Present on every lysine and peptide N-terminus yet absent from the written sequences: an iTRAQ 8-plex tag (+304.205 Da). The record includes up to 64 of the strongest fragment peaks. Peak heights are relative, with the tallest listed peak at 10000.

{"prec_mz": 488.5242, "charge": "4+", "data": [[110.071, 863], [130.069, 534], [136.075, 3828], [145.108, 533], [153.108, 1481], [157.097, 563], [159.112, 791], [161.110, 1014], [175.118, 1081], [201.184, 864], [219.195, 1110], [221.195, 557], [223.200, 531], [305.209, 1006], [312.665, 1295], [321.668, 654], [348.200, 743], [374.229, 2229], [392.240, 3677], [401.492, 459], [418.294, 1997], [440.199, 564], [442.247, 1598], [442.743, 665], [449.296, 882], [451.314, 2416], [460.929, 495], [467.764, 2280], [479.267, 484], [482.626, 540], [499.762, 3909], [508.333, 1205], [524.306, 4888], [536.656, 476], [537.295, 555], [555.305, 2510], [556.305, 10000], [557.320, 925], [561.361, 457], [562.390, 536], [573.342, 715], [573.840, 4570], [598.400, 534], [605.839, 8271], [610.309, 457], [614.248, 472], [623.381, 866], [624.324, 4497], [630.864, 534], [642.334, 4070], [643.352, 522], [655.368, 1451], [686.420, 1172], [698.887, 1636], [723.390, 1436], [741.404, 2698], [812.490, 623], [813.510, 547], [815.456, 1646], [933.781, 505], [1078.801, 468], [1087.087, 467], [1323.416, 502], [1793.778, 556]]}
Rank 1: SYSVVLDEM[Oxidation]KR
How sure: secure, 99%
Molecular formula: C71[13C]14H143N21[15N]2O26S
Calculated monoisotopic mass: 1950.0706 Da
Bond coverage: 8 of 10
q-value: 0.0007
Organism: Phaeodactylum tricornutum
Observed mass: 1950.068 Da
Interpreted peaks: 136.075 = immonium Y, 175.118 = y1, 305.209 = cleaved tag, 392.240 = b1, 442.247 = y4(2+), 467.764 = y5-CH4SO(2+), 499.762 = y5(2+), 524.306 = y6-CH4SO(2+), 537.295 = b2-H2O, 555.305 = b2, 556.305 = y6(2+), 573.840 = y7-CH4SO(2+), 605.839 = y7(2+), 624.324 = b3-H2O, 642.334 = b3, 655.368 = y8(2+), 698.887 = y9(2+), 723.390 = b4-H2O, 741.404 = b4

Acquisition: Sample species: Phaeodactylum tricornutum. The sample: material: cells. The protease here was trypsin. The experiment used LTQ Orbitrap Velos as its mass spectrometer.